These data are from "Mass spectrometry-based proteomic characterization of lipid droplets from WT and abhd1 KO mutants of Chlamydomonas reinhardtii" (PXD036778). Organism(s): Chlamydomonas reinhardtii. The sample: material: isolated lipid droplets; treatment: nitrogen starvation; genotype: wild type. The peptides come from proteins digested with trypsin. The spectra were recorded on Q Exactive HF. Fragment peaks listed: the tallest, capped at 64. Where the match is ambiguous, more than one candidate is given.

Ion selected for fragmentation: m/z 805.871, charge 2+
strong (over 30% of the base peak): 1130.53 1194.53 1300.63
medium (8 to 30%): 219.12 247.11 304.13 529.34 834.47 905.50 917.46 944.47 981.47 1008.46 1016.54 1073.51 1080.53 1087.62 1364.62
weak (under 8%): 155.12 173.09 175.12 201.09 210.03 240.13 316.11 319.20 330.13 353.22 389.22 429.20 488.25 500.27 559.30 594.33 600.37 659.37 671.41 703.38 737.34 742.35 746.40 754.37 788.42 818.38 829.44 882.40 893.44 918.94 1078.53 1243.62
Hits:
* M[+15.9949]VGIGEDM[+15.9949]SELIER | near certain
Calculated monoisotopic mass: 1609.7328 Da; Organism: Chlamydomonas reinhardtii
Peaks accounted for: y1 175.12; a2 219.12; b3-64 240.13; b2 247.11; b3 304.13; b4-64 353.22; y5 659.37; y6 746.40; y7-64 829.44; y7 893.44; y8-64 944.47; y8 1008.46; y9-64 1073.51; y10-64 1130.53; y10 1194.53; y11-64 1243.62; y12-64 1300.63; y12 1364.62